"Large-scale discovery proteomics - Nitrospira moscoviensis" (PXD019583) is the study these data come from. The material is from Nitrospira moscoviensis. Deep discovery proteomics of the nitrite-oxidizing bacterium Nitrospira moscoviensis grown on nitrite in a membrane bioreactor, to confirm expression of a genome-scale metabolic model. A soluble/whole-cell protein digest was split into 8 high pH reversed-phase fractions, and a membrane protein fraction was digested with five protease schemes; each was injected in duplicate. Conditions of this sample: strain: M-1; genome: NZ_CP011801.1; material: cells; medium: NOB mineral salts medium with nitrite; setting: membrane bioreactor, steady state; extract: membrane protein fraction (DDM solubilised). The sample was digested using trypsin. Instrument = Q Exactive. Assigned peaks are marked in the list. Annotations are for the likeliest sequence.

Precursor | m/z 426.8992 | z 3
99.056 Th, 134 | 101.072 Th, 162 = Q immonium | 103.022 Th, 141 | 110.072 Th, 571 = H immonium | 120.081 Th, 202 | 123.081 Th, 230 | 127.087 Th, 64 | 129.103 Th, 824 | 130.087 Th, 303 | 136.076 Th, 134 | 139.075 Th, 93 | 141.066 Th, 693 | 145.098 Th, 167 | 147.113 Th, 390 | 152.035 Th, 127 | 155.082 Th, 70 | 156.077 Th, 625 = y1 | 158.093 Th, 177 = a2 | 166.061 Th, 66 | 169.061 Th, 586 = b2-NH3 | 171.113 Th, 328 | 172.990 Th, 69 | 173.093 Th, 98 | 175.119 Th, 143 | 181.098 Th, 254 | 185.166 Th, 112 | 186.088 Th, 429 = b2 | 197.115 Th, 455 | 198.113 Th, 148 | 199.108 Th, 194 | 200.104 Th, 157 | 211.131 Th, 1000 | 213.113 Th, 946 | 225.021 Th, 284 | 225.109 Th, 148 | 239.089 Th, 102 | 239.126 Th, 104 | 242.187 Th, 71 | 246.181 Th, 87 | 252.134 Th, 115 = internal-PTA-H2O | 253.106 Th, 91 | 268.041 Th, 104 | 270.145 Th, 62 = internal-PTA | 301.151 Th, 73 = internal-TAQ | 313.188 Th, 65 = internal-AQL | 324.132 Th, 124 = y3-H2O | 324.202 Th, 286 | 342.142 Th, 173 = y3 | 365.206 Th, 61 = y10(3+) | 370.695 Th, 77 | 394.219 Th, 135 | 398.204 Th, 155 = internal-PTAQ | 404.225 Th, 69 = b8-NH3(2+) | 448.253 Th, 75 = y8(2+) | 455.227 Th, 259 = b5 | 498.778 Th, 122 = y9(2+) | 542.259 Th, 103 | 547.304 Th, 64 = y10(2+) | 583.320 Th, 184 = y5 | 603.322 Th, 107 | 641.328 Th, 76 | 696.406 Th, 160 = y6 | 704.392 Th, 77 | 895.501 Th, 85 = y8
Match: ANPTAQLKIEGH, probability 99%
Modifications: none | Molecular formula: C55H91N17O18 | Calculated monoisotopic mass: 1277.6728 Da | Bond coverage: 8 of 11 | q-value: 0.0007 | Peptide ends: one end was not made by the enzyme